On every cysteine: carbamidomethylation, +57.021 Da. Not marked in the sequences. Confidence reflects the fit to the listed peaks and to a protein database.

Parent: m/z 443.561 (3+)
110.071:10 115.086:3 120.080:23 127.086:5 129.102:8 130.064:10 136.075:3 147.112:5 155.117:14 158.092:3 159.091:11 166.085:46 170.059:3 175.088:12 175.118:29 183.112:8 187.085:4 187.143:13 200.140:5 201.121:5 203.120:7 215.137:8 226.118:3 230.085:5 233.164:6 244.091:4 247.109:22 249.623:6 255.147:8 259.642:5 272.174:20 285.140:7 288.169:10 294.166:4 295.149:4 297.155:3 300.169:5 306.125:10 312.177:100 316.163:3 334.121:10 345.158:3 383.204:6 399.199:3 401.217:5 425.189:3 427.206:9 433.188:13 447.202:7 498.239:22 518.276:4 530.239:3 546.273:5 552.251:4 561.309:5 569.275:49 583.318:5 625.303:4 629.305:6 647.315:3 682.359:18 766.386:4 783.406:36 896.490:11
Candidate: VM(+15.99)WITIAADHR
ID confidence: 99%
Other candidates: none in contention
Calculated monoisotopic mass: 1327.6707 Da; Residues the ladder does not order: V1-M2
Ions assigned: 312.177: y2+, 569.275: y5+, 783.406: y7+, 175.118: y1+, 247.109: b2+, 498.239: y4+, 272.174: int(WI-CO), 682.359: y6+, 433.188: b3+, 187.143: int(IT-CO), 159.091: Imm-W, 896.490: y8+, 306.125: int(M(+15.99)W-CO), 110.071: Imm-H, 334.121: int(M(+15.99)W), 427.206: y3+, 183.112: b2-CH4SO+, 215.137: int(IT), 285.140: y5++, 447.202: int(M(+15.99)WI), 249.623: y4++, 383.204: y7-H2O++, 629.305: b5-H2O+, 401.217: int(WIT), 300.169: int(WI), 546.273: b4+, 583.318: b5-CH4SO+, 295.149: y2-NH3+, 552.251: y5-NH3+, 294.166: y2-H2O+, 518.276: a4+, 766.386: y7-NH3+, 647.315: b5+, 158.092: y1-NH3+

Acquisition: The protease here was trypsin. The fragmentation method was HCD, and the measurements were made on Orbitrap Exploris 480.